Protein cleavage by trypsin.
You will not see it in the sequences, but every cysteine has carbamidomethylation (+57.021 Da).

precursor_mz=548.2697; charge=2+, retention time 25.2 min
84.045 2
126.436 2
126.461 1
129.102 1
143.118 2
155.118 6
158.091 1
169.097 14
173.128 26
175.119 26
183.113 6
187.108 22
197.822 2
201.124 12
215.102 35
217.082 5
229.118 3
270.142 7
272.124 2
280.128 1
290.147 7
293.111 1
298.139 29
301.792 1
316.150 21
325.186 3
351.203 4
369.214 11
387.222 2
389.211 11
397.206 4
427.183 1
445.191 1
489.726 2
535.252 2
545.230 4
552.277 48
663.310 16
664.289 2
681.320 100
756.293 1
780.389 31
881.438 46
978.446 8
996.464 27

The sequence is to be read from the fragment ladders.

Precursor m/z 548.2697, charge 2+, neutral mass 1094.525 Da.

y ions: C-terminus first, starting mass water plus a proton (19.018):
y1 175.119: +156.101 = R
y2 290.147: +115.028 = D
y3 389.211: +99.064 = V
y4 552.277: +163.066 = Y
y5 681.320: +129.043 = E
y6 780.389: +99.069 = V
y7 881.438: +101.049 = T
y8 996.464: +115.026 = D
Final y -> MH+: 99.07 = V

b ions in order from the N-terminus, measured from a proton (1.007):
b2 215.102: +214.095 = a gap, perhaps D + V
b3 316.150: +101.048 = T

So the match is VDTVEYVDR, and its mass works out to 1094.524 Da.

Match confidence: 99%
Interpreted peaks:
  175.119 y1
  290.147 y2
  389.211 y3
  552.277 y4
  681.320 y5
  780.389 y6
  881.438 y7
  996.464 y8
  215.102 b2
  316.150 b3
  158.091 y1-17
  535.252 y4-17
  663.310 y5-18
  664.289 y5-17
  978.446 y8-18
  489.726 y8-18(2+)
  298.139 b3-18
  397.206 b4-18
  187.108 a2
  173.128 internal-TV-28
  183.113 internal-TV-18
  201.124 internal-TV
  217.082 internal-DT
  229.118 internal-VE
  293.111 internal-EY
  445.191 internal-DTVE
  84.045 imm(E-18)